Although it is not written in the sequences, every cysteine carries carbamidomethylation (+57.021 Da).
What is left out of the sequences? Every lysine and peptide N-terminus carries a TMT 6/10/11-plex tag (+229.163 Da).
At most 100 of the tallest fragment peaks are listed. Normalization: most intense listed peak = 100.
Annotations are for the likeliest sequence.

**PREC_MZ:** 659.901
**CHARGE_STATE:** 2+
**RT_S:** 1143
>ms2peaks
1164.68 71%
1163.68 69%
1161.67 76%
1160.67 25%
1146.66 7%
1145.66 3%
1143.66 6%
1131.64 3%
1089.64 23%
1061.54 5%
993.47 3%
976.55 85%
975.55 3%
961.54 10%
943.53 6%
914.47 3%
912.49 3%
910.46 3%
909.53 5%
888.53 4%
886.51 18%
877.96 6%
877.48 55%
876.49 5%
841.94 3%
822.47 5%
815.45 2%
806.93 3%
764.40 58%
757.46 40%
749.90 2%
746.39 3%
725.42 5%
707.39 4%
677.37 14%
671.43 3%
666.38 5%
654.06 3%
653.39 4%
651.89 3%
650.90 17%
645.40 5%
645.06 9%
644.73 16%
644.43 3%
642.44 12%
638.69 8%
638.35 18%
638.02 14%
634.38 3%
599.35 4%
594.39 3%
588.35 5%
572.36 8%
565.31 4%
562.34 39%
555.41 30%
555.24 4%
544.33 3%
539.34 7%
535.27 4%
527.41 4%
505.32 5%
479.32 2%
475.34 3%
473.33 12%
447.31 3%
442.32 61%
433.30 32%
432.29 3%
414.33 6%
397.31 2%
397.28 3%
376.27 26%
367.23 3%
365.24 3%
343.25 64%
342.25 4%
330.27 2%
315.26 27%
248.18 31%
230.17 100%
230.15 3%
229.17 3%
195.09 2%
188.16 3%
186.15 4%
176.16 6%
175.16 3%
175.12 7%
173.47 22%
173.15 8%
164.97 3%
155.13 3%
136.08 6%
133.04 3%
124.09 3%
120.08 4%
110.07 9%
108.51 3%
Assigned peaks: 230.17 -> tag ion | 315.26 -> a1 | 343.25 -> b1 | 376.27 -> y1 | 414.33 -> a2 | 433.30 -> y2 | 442.32 -> b2 | 527.41 -> a3 | 544.33 -> y3-H2O | 555.41 -> b3 | 562.34 -> y3 | 642.44 -> b4 | 650.90 -> precursor-H2O^2 | 677.37 -> y4 | 746.39 -> y5-H2O | 757.46 -> b5 | 764.40 -> y5 | 877.48 -> y6 | 886.51 -> b6 | 943.53 -> b7 | 976.55 -> y7
First choice: IVISDEGK
Confidence in the match: high
PTMs: only the fixed ones; Formula: C53[13C]8H105N11[15N]2O18; Calculated monoisotopic mass: 1317.7910 Da; Explained intensity: 52%; Backbone bonds with an ion: 7 of 7; Protein's organism: Chaetomium thermophilum; Measured neutral mass: 1317.787 Da

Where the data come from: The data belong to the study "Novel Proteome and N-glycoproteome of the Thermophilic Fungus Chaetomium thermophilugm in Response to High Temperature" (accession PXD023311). Species: Thermochaetoides thermophila. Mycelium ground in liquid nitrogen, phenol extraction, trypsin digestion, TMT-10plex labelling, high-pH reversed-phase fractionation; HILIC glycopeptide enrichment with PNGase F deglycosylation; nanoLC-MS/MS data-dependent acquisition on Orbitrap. Sample conditions: strain: CGMCC 3.17990; material: mycelium; medium: CCM medium; time: 3 days growth; temperature: 30, 50 and 55 °C mixed in one TMT set; fraction: 15. Peptides were produced with trypsin as the protease. Spectra from Q Exactive Plus, fragmentation method HCD.